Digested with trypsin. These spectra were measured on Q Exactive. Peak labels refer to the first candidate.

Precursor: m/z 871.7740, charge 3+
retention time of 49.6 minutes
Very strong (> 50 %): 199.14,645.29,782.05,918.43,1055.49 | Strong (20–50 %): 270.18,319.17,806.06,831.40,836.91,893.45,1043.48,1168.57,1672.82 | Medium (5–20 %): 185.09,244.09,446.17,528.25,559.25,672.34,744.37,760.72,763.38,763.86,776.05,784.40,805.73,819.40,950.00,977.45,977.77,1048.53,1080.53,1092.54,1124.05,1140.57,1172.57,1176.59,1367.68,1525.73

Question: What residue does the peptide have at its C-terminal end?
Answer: It is arginine (R).

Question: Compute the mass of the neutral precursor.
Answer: A neutral mass of 2612.300 Da follows from (m/z − 1.00728) × 3.

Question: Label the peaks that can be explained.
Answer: 319.17 -> y3+ +SGR, 645.29 -> y6+ +PND, 744.37 -> y7+ +V, 831.40 -> y8+ +S, 918.43 -> y9+ +S, 1055.49 -> y10+ +H, 528.25 -> y10++, 1168.57 -> y11+ +L, 1525.73 -> y15+, 763.38 -> y15++, 1672.82 -> y16+ +F, 836.91 -> y16++, 893.45 -> y17++ +I, 950.00 -> y18++ +L, 1080.53 -> y21++ +GGM(ox), 1124.05 -> y22++ +S, 1172.57 -> y23++ +P, 782.05 -> y23+++, 805.73 -> y24+++ +A, 199.14 -> b2+ +VV, 270.18 -> b3+ +A, 1048.53 -> y21-CH4SO++, 1140.57 -> y23-CH4SO++, 185.09 -> int(PS), 446.17 -> int(PSGGM(ox)), 559.25 -> int(PSGGM(ox)L), 806.06 -> y24+++ M+1

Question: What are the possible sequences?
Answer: VVAPSGGM(ox)LIFSAAQLHSSVPNDSGR [99%]